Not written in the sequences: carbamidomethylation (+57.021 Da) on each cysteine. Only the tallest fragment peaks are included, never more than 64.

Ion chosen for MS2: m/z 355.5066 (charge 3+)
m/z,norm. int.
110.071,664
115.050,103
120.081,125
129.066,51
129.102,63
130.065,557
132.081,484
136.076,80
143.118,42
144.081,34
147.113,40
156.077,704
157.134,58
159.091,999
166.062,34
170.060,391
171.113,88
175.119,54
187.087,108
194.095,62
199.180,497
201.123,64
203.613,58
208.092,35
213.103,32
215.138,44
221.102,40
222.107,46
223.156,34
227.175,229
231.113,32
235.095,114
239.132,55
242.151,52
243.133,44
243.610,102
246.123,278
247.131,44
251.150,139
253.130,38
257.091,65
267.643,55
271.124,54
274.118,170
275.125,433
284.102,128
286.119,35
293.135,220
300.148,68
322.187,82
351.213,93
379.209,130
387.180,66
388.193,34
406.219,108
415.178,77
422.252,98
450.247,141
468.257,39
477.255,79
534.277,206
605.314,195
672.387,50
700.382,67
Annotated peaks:
159.09  W immonium
156.08  y1
110.07  H immonium
275.13  y2-18
246.12  a2
293.14  y2
534.28  y5
605.31  y6
274.12  b2
251.15  int. LH
379.21  int. GALH
406.22  y3
322.19  int. ALH
477.26  y4
203.61  y3^2
239.13  y4^2
267.64  y5^2
242.15  int. GAL
129.07  int. AG
223.16  int. LH-28
Peptide call: WSWAGALHH (very high, 99%)
Formula: C51H65N15O11
Theoretical neutral mass: 1063.4988 Da
Mass error: -0.8 ppm
Intensity explained: 50%
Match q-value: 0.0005
Protein: MAP7 domain-containing protein 1 (Map7d1, A2AJI0)
Residues: 233-241
Species: Mus musculus
Measured neutral mass: 1063.498 Da
Order taken from the database: W1-S2

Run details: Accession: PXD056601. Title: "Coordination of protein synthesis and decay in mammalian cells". The sample was prepared from Mus musculus. Peptides were produced with trypsin as the protease. The measurements used Orbitrap Exploris 480 as the mass spectrometer and HCD for fragmentation.